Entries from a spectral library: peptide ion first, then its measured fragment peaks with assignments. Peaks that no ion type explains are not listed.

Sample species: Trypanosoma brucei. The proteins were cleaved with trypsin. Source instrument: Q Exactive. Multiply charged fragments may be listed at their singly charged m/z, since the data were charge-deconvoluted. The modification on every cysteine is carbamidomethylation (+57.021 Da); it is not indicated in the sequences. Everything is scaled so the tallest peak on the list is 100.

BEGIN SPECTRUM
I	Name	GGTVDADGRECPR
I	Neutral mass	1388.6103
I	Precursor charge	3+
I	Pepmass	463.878
mz | rel_int | Annotation
102.055 | 4.08 | imm E
115.051 | 2.67 | b2
141.066 | 2.15 | internal-GT-H2O
159.077 | 7.20 | internal-GT
173.129 | 6.69 | internal-TV-CO
175.119 | 5.14 | y1
183.113 | 3.26 | internal-TV-H2O
187.072 | 3.76 | internal-DA
198.087 | 4.42 | b3-H2O
201.123 | 3.35 | internal-TV
216.098 | 5.20 | b3
255.146 | 1.83 | y2-NH3
272.171 | 2.58 | y2
297.156 | 1.57 | b4-H2O
432.202 | 2.22 | y3
445.201 | 1.97 | y7²⁺
561.244 | 1.84 | y4
774.368 | 54.20 | y6
960.432 | 32.50 | y8
1057.439 | 2.92 | y9-H2O
1075.460 | 100.00 | y9
1174.529 | 40.77 | y10
1275.574 | 5.86 | y11
1314.587 | 13.24 | y12-H2O
END SPECTRUM
Estimated probability: 0.99

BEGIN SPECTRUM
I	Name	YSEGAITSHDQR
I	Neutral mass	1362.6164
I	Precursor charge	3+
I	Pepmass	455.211
mz | rel_int | Annotation
101.071 | 8.30 | imm Q
102.056 | 9.88 | imm E
110.072 | 25.21 | imm H
136.076 | 100.00 | imm Y
175.119 | 18.92 | y1
223.108 | 11.09 | a2
303.178 | 27.48 | y2
642.294 | 12.25 | y5
743.346 | 38.21 | y6
856.428 | 5.19 | y7
984.479 | 5.00 | y9
END SPECTRUM
Estimated probability: 0.99

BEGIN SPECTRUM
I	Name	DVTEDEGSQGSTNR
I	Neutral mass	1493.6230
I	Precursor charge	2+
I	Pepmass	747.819
mz | rel_int | Annotation
187.108 | 68.60 | a2
215.103 | 36.99 | b2
298.140 | 16.83 | b3-H2O
316.151 | 20.57 | b3
346.126 | 23.91 | internal-TED
477.242 | 13.39 | y4
534.265 | 29.10 | y5
806.380 | 100.00 | y8
935.412 | 26.78 | y9
1050.444 | 97.07 | y10
1179.492 | 16.44 | y11
1280.524 | 20.14 | y12
END SPECTRUM
Estimated probability: 0.99

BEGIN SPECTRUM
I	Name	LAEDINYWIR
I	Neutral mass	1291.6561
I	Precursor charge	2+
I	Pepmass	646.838
mz | rel_int | Annotation
102.055 | 33.77 | imm E
136.076 | 99.19 | imm Y
157.134 | 100.00 | a2
159.092 | 30.81 | imm W
175.119 | 77.14 | y1
185.129 | 70.99 | b2
288.203 | 34.98 | y2
429.199 | 10.69 | b4
474.286 | 10.49 | y3
637.336 | 16.38 | y4
751.387 | 66.26 | y5
864.464 | 37.42 | y6
979.505 | 53.30 | y7
1108.547 | 87.47 | y8
1179.562 | 12.16 | y9
END SPECTRUM
Estimated probability: 0.99